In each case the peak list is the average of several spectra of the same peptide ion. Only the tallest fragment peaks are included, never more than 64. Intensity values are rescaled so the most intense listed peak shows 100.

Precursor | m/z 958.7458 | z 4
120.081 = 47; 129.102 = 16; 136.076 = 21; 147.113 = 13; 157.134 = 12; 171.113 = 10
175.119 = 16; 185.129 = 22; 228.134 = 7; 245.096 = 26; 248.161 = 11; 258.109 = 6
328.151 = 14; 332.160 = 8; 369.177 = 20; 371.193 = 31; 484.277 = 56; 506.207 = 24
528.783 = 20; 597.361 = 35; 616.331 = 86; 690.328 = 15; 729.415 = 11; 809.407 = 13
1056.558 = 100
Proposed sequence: AIIDAILN[+0.9840]GSLDNAETFTLPM[+15.9949]FNLAIPTELPGVDTK
Match confidence: 0.40
Other candidates: AIIDAILNGSLDNAETFTLPM[+15.9949]FN[+0.9840]LAIPTELPGVDTK (0.10); AIIDAILNGSLDN[+0.9840]AETFTLPM[+15.9949]FNLAIPTELPGVDTK (0.10)
The doubt is over which residue is modified.
Peaks accounted for for the first candidate: 147.113 is y1, 248.161 is y2, 616.331 is y6, 729.415 is y7, 1056.558 is y10, 528.783 is y10++, 185.129 is b2, 484.277 is b5, 597.361 is b6, 129.102 is y1-H2O, 157.134 is a2, 228.134 is int. NL, 245.096 is int. PM[+15.9949], 328.151 is int. PTE, 369.177 is int. PGVD, 506.207 is int. PM[+15.9949]FN, 690.328 is int. PM[+15.9949]FNLA, 120.081 is immonium F

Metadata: Taxon: Escherichia coli. The peptide ions were fragmented by HCD.